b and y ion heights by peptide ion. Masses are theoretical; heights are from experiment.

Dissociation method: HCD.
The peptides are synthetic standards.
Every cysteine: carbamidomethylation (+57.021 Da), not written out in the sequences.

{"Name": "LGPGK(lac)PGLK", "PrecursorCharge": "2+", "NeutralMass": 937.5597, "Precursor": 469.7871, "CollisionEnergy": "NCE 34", "mz": [147.11, 171.11, 260.20, 268.17, 317.22, 325.19, 384.73, 413.25, 414.27, 525.30, 614.39, 622.36, 671.41, 679.38, 768.46, 825.48], "height": [34, 9, 4, 9, 4, 2, 100, 13, 91, 4, 9, 9, 52, 3, 22, 32], "assignment": ["y1", "b2", "y2", "b3", "y3", "b4", "y7^2", "y8^2", "y4", "b5", "y5", "b6", "y6", "b7", "y7", "y8"]}

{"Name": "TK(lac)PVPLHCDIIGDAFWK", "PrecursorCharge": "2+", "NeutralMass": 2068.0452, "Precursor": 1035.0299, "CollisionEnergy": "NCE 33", "mz": [147.11, 302.17, 333.19, 399.22, 480.26, 498.29, 551.30, 723.35, 836.43, 949.51, 961.98, 1064.54], "height": [15, 100, 35, 15, 9, 16, 16, 12, 14, 7, 3, 9], "assignment": ["y1", "b2", "y2", "b3", "y3", "b4", "y4", "y6", "y7", "y8", "b16^2", "y9"]}

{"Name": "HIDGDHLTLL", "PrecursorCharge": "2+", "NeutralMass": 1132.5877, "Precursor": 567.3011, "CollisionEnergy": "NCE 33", "mz": [132.10, 245.19, 251.15, 338.15, 346.23, 366.18, 394.69, 423.20, 445.21, 501.75, 538.23, 596.38, 675.28, 788.37, 883.45, 889.42, 996.54], "height": [5, 13, 29, 100, 2, 3, 41, 18, 69, 8, 42, 2, 54, 12, 8, 4, 4], "assignment": ["y1", "y2", "b2", "b6^2", "y3", "b3", "b7^2", "b4", "b8^2", "b9^2", "b5", "y5", "b6", "b7", "y8", "b8", "y9"]}

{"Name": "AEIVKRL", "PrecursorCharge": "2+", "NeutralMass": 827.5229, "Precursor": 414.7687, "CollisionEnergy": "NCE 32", "mz": [132.10, 201.09, 258.19, 271.17, 288.20, 314.17, 314.73, 379.25, 416.30, 515.37, 628.45, 757.49], "height": [2, 44, 7, 2, 8, 8, 21, 10, 41, 100, 80, 9], "assignment": ["y1", "b2", "y4^2", "b5^2", "y2", "b3", "y5^2", "y6^2", "y3", "y4", "y5", "y6"]}

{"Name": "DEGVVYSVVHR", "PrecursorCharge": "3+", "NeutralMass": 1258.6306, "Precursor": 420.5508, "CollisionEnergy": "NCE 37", "mz": [175.12, 245.08, 299.18, 302.10, 312.18, 401.17, 411.25, 510.31, 597.35, 760.41, 859.48], "height": [100, 46, 7, 33, 27, 10, 67, 27, 77, 67, 22], "assignment": ["y1", "b2", "y5^2", "b3", "y2", "b4", "y3", "y4", "y5", "y6", "y7"]}

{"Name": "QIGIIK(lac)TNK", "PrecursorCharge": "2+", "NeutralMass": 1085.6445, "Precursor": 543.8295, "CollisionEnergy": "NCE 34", "mz": [147.11, 242.15, 261.16, 299.17, 338.21, 362.20, 394.75, 412.26, 562.32, 675.40, 788.49, 845.51, 940.55, 958.59], "height": [11, 10, 22, 7, 9, 46, 1, 2, 64, 88, 8, 100, 1, 6], "assignment": ["y1", "b2", "y2", "b3", "y5^2", "y3", "y6^2", "b4", "y4", "y5", "y6", "y7", "b8", "y8"]}

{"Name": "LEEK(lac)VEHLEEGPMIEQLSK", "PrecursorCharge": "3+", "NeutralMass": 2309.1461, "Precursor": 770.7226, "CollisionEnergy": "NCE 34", "mz": [147.11, 234.14, 243.13, 347.23, 372.18, 469.23, 473.26, 475.29, 572.29, 604.33, 717.41, 755.88, 848.45, 937.46, 945.51, 970.00, 1002.53, 1034.52, 1050.55, 1099.04, 1131.57, 1260.61, 1308.63, 1365.65, 1373.70, 1510.76, 1593.75, 1639.80], "height": [65, 54, 100, 18, 9, 12, 18, 26, 12, 52, 40, 20, 29, 45, 32, 18, 42, 44, 19, 19, 27, 61, 9, 16, 22, 9, 13, 10], "assignment": ["y1", "y2", "b2", "y3", "b3", "b7^2", "y8^2", "y4", "b4", "y5", "y6", "y13^2", "y7", "b7", "y8", "y16^2", "y9", "y17^2", "b8", "y18^2", "y10", "y11", "b10", "b11", "y12", "y13", "b13", "y14"]}

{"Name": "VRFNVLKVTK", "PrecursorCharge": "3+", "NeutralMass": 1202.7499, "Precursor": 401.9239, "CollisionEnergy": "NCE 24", "mz": [147.11, 238.17, 248.16, 256.18, 259.15, 294.71, 308.68, 344.24, 347.23, 401.26, 403.25, 429.27, 475.32, 478.81, 517.29, 529.33, 552.85, 588.41, 616.36, 687.48, 729.44, 857.54], "height": [30, 7, 18, 4, 8, 10, 8, 8, 37, 10, 3, 3, 82, 18, 97, 26, 4, 48, 100, 3, 44, 7], "assignment": ["y1", "y4^2", "y2", "b2", "b4^2", "y5^2", "b5^2", "y6^2", "y3", "y7^2", "b3", "b7^2", "y4", "b8^2", "b4", "b9^2", "y9^2", "y5", "b5", "y6", "b6", "b7"]}

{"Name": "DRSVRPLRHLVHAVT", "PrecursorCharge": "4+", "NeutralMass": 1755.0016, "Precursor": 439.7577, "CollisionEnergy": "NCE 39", "mz": [110.07, 120.07, 180.09, 219.13, 272.14, 307.67, 327.53, 359.17, 373.22, 410.91, 443.93, 458.24, 466.62, 489.62, 490.79, 513.30, 559.32, 615.86, 665.40, 733.93], "height": [100, 17, 2, 3, 3, 11, 1, 1, 10, 21, 30, 2, 1, 59, 7, 6, 4, 6, 12, 1], "assignment": ["immonium H", "y1", "b3^2", "y2", "b2", "b5^2", "b8^3", "b3", "b9^3", "b10^3", "b11^3", "b4", "y12^3", "b12^3", "b8^2", "b13^3", "b9^2", "b10^2", "b11^2", "b12^2"]}

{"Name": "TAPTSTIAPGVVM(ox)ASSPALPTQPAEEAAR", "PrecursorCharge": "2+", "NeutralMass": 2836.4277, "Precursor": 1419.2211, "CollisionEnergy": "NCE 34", "mz": [175.12, 270.14, 317.19, 446.24, 458.22, 672.36, 743.37, 871.43, 1048.03, 1069.53, 1182.61, 1350.70, 1437.73, 1524.77, 1595.80], "height": [10, 4, 6, 10, 6, 6, 38, 7, 7, 100, 11, 44, 10, 15, 10], "assignment": ["y1", "b3", "y3", "y4", "b5", "b7", "y7", "y8", "y21^2", "y10", "y11", "y13", "y14", "y15", "y16"]}

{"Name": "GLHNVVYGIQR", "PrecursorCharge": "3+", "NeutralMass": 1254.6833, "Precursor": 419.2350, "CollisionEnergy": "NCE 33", "mz": [171.11, 175.12, 208.63, 261.15, 303.18, 308.17, 318.68, 416.26, 422.21, 473.28, 477.26, 521.28, 620.35, 636.35, 735.41], "height": [4, 100, 1, 1, 15, 14, 2, 8, 29, 56, 2, 33, 6, 70, 2], "assignment": ["b2", "y1", "y3^2", "b5^2", "y2", "b3", "y5^2", "y3", "b4", "y4", "b9^2", "b5", "b6", "y5", "y6"]}